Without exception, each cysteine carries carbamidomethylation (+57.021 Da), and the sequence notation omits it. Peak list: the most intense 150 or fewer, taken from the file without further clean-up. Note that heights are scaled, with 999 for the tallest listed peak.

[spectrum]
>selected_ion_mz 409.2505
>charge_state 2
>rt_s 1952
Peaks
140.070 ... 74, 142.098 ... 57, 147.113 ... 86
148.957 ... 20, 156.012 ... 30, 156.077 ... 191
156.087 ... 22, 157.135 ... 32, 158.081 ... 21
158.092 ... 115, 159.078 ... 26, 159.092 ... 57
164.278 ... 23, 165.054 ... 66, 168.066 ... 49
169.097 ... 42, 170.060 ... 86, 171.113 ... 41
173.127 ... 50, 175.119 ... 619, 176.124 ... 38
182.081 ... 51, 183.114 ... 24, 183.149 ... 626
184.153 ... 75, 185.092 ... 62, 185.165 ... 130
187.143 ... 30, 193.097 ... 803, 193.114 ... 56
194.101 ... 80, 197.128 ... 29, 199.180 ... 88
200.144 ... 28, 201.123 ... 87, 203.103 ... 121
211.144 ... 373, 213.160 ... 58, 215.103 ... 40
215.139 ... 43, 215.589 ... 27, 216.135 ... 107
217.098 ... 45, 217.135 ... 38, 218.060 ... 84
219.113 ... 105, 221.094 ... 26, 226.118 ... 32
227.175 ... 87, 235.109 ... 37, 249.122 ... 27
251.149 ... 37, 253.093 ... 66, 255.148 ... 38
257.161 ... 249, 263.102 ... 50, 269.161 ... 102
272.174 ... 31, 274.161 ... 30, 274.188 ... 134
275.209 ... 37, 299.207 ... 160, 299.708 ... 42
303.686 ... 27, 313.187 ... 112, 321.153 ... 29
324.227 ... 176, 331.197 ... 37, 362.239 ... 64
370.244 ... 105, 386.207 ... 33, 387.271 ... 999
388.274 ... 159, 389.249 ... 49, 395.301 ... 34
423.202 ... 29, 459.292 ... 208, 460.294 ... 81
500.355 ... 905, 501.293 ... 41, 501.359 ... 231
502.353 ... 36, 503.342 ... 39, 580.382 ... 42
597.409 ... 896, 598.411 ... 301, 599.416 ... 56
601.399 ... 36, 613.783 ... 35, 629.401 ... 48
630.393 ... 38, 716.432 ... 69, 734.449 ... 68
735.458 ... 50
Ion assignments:
m/z 158.09: y1-NH3
m/z 175.12: y1
m/z 176.12: y1 isotope
m/z 183.15: int. PI-CO
m/z 184.15: int. PI-CO isotope
m/z 185.17: int. IV-CO
m/z 193.10: a2
m/z 194.10: a2 isotope
m/z 199.18: int. II-CO
m/z 211.14: int. PI
m/z 213.16: int. IV
m/z 221.09: b2
m/z 227.18: int. II
m/z 257.16: y2-NH3
m/z 274.19: y2
m/z 299.21: y5++
m/z 299.71: y5++ isotope
m/z 324.23: int. PII
m/z 370.24: y3-NH3
m/z 387.27: y3
m/z 388.27: y3 isotope
m/z 500.36: y4
m/z 501.36: y4 isotope
m/z 580.38: y5-NH3
m/z 597.41: y5
m/z 598.41: y5 isotope
m/z 599.42: y5 2nd isotope
ID: GYPIIVR
Chance of being right: 99%
Theoretical neutral mass: 816.4858 Da | Precursor error: +0.8 ppm | Cleavages seen: 5 of 6 | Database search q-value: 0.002 | From protein: Carbamoyl phosphate synthase arginine-specific large chain, mitochondrial (MMYC01_200506, A0A175WGX2) | Protein positions: 248-254 | Taxon: Madurella mycetomatis | Neutral mass: 816.486 Da | Stretches of unproven order: G1-Y2

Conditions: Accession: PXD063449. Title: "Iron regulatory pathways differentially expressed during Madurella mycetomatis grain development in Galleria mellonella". Sample organism: Madurella mycetomatis. Experimental condition: strain: MM55; material: mycelia; treatment: iron limitation; time: 7 days; medium: iron-deplete yeast nitrogen base with glucose and glutamine, pH 6.5; extract: SDS lysate, FASP tryptic digest. The protease used was trypsin. Which instrument and fragmentation? Q Exactive and HCD.